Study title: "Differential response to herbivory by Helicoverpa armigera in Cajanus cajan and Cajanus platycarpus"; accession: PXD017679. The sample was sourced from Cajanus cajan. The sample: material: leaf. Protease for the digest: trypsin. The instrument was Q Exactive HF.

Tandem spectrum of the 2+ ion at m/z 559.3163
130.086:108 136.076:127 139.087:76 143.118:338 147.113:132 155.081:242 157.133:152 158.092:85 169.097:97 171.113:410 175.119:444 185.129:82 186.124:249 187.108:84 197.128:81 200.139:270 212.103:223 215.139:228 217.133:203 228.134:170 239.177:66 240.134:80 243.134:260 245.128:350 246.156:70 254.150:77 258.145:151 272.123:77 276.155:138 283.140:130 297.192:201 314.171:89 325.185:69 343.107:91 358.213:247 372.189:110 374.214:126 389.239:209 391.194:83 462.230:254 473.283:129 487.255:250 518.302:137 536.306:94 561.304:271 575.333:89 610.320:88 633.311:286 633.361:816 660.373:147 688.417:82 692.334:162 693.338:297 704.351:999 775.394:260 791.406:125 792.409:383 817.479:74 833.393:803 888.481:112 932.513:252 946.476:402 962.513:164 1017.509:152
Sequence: GKDAIPFLEK
Match confidence: 0.99
Next best: none close
Modifications: none
Error: +0.1 ppm
Bonds covered: 8 of 9
Protein: Aminomethyltransferase (KK1_004552, A0A151STU4)
Residues: 93-102
Measured neutral mass: 1116.618 Da
Order not shown by the fragments: G1-K2
Peak identities:
147.113: y1
276.155: y2
389.239: y3
536.306: y4
633.361: y5
817.479: y7
932.513: y8
186.124: b2
372.189: b4
130.086: y1-NH3
258.145: y2-H2O
518.302: y4-H2O
169.097: b2-NH3
283.140: b3-H2O
358.213: int IPF
487.255: int PFLE
Probable second peptide in the scan: VALEAC(+57.02)VQAR, charge 2, m/z 558.79; its peaks: b2 171.113, y1 175.119, y2 246.156, y3 374.214, y4 473.283, y5 633.311, y6 704.351, y7 833.393, y8 946.476, y9 1017.509